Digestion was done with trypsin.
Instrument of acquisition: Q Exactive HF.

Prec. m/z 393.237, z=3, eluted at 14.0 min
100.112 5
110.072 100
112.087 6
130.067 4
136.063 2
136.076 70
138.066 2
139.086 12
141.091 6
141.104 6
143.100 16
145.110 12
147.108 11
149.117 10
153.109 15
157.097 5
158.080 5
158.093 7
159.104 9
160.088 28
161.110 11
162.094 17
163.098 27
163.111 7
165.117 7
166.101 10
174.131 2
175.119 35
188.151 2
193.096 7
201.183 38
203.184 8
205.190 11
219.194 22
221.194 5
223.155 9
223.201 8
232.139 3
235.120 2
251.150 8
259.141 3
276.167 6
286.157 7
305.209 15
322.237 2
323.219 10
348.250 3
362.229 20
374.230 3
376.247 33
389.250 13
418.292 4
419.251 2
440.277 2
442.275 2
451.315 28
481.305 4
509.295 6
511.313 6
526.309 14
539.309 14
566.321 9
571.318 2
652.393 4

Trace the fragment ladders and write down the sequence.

The uncharged mass of the precursor at m/z 393.237 (3+) is 1176.689 Da.

Here is the y series, read from the C-terminus and starting from water plus a proton (19.018):
y1 175.119: +156.101 = R
y2 276.167: +101.048 = T
y3 389.250: +113.083 = L/I
y4 526.309: +137.059 = H
Final y -> MH+: 651.39 = a gap, left open

Reading from the N-terminal end, the b series starts at a proton (1.007):
b1 376.247: +375.240 = A with the terminal +304.21
b2 539.309: +163.062 = Y
b3 652.393: +113.084 = L/I

Calculated mass 1176.692 Da; matched peptide (+304.21)-AYLHITR. Telling L from I takes more than these masses.

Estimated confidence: very strong
Assignments: 110.072 is immonium H; 136.076 is immonium Y; 175.119 is y1; 376.247 is b1; 526.309 is y4; 539.309 is b2; 389.250 is y3; 158.093 is y1-NH3; 276.167 is y2; 511.313 is a2; 112.087 is immonium R-NH3; 652.393 is b3; 259.141 is y2-NH3; 348.250 is a1